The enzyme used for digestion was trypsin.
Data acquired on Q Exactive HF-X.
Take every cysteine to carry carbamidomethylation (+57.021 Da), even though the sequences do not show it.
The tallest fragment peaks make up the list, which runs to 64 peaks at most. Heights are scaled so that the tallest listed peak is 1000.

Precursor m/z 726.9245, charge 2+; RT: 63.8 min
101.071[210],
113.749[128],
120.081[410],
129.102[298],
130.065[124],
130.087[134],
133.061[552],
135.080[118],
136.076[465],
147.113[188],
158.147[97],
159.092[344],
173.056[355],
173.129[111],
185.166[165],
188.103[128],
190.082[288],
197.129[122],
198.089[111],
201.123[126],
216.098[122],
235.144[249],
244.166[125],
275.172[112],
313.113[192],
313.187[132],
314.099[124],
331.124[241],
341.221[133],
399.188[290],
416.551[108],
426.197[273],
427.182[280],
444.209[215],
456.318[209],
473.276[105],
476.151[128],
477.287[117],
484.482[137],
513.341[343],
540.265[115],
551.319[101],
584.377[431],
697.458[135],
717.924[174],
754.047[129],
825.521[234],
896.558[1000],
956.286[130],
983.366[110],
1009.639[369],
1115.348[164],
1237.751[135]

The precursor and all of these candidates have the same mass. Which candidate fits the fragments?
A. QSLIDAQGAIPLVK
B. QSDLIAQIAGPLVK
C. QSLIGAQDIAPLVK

B: QSDLIAQIAGPLVK. Matching the b and y ions to the spectrum gives 7 for A, 12 for B and 4 for C.

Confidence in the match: very strong, 99%
Interpreted peaks: 147.113 is y1 +K, 456.318 is y4 +PLV, 513.341 is y5 +G, 584.377 is y6 +A, 697.458 is y7 +I, 825.521 is y8 +Q, 896.558 is y9 +A, 1009.639 is y10 +I, 1237.751 is y12 +DL, 216.098 is b2 +QS, 331.124 is b3 +D, 444.209 is b4 +L, 129.102 is y1-H2O, 130.087 is y1-NH3, 198.089 is b2-H2O, 313.113 is b3-H2O, 314.099 is b3-NH3, 426.197 is b4-H2O, 427.182 is b4-NH3, 540.265 is b5-NH3, 101.071 is a1, 188.103 is a2, 717.924 is precursor-H2O++, 313.187 is internal IAQ